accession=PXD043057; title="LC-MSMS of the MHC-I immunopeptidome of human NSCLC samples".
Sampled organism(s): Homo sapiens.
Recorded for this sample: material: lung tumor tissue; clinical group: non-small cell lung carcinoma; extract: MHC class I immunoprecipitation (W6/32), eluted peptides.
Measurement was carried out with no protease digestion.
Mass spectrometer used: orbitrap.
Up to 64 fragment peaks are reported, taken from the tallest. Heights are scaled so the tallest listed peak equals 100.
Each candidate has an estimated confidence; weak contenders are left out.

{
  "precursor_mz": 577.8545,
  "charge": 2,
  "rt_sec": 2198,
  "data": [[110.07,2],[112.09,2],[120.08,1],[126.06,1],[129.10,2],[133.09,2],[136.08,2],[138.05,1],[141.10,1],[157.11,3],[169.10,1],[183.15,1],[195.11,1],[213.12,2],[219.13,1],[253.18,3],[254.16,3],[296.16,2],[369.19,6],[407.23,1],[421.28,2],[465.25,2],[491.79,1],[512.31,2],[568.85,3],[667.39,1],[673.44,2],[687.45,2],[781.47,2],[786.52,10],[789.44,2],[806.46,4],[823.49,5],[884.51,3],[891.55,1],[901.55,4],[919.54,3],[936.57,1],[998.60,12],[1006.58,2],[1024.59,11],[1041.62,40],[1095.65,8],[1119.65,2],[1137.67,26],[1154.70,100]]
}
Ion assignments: 219.13 is y2 +SL, 687.45 is y6, 786.52 is y7 +V, 901.55 is y8 +D, 998.60 is y9 +P, 254.16 is b2 +RP, 369.19 is b3 +D, 667.39 is b6 +VAK, 823.49 is b7 +R, 936.57 is b8 +L, 512.31 is b9 2+ +S, 884.51 is y8-NH3, 806.46 is b7-NH3, 919.54 is b8-NH3, 1006.58 is b9-NH3, 568.85 is prec-H2O 2+, 1154.70 is prec, 112.09 is immonium R-NH3
Candidate sequences: {"RPDVAKRLSL": 0.99}
Mods: none
Formula: C50H91N17O14
Calculated mass: 1153.6931 Da
Precursor error: +1.1 ppm
Matched intensity: 56%
Source protein: Breast cancer anti-estrogen resistance protein 3 (BCAR3, O75815)
Position in protein: 282-291
Taxon: Homo sapiens
Measured neutral mass: 1153.694 Da